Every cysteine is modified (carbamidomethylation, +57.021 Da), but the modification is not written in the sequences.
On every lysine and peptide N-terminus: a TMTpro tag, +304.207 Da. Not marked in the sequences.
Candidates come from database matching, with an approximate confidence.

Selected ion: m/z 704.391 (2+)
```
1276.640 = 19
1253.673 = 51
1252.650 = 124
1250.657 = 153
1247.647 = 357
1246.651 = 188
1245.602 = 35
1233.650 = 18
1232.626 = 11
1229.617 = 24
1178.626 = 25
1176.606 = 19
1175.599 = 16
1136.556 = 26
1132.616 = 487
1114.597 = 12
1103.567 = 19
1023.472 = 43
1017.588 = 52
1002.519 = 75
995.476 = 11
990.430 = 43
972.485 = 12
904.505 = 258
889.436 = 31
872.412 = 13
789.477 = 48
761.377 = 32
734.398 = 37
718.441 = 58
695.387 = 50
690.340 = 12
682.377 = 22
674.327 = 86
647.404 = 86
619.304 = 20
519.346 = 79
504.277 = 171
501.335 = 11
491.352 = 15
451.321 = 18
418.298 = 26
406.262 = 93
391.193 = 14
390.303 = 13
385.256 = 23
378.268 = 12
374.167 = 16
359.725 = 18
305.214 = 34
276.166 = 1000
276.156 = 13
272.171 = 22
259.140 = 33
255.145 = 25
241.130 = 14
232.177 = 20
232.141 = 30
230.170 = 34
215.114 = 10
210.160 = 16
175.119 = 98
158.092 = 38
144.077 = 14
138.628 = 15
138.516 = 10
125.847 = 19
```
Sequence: TIQAADIDTR (very high)
Elemental formula: C53[13C]7H103N15[15N]2O21; Intensity explained: 63%; Backbone bonds with an ion: 9 of 9; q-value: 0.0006; Protein match: Actin-related protein 2 (Actr2, P61161); Location: 285-294; Protein's organism: Mus musculus; Precursor neutral mass: 1406.767 Da; Peptide ends: one end was not made by the enzyme
Matched peaks: 158.092 is y1-NH3, 175.119 is y1, 259.140 is y2-NH3, 276.166 is y2, 305.214 is cleaved tag, 374.167 is y3-NH3, 378.268 is a1, 391.193 is y3, 406.262 is b1, 491.352 is a2, 501.335 is b2-H2O, 504.277 is y4, 519.346 is b2, 619.304 is y5, 647.404 is b3, 690.340 is y6, 695.387 is precursor-H2O++, 718.441 is b4, 761.377 is y7, 789.477 is b5, 872.412 is y8-NH3, 889.436 is y8, 904.505 is b6, 1002.519 is y9, 1017.588 is b7, 1114.597 is b8-H2O, 1132.616 is b8

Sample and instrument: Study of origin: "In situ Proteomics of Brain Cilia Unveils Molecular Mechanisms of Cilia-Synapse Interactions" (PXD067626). This sample is of Mus musculus origin. Enzyme used for proteolysis: trypsin. The spectra were recorded with HCD fragmentation.